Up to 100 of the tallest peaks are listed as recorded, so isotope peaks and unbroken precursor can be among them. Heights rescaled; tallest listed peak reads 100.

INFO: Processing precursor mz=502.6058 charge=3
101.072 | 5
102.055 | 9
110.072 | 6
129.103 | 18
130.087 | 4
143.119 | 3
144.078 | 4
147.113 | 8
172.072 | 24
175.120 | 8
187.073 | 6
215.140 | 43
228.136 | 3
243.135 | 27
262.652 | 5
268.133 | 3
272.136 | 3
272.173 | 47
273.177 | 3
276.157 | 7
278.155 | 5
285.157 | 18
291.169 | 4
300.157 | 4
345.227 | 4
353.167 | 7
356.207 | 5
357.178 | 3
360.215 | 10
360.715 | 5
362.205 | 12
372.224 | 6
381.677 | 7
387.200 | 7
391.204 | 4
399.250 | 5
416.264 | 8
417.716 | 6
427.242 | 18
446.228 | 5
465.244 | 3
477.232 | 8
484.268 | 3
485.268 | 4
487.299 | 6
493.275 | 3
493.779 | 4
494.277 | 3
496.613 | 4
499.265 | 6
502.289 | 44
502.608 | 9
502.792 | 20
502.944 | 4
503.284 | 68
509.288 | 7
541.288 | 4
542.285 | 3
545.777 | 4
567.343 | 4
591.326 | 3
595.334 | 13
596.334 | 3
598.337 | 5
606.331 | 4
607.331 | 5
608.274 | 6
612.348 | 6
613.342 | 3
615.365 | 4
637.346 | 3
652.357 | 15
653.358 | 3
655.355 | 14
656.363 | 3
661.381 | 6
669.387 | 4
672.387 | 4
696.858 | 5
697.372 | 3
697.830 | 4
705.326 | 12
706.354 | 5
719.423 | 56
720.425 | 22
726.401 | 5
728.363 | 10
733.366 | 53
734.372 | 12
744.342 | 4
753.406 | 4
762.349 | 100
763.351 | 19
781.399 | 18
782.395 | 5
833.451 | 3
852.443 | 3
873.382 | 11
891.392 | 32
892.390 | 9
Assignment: no reliable match
Neutral mass: 1504.796 Da

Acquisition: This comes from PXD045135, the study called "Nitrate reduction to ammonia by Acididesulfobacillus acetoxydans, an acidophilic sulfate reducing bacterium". The biological material was derived from Acididesulfobacillus acetoxydans. Sample conditions: strain: DSM 29876; material: cells; medium: anoxic basal medium with glycerol and yeast extract; time: mid-exponential phase; treatment: nitrate as electron acceptor (20 mM nitrate). The digesting enzyme was trypsin. Which instrument and fragmentation? Orbitrap Exploris 480 and HCD.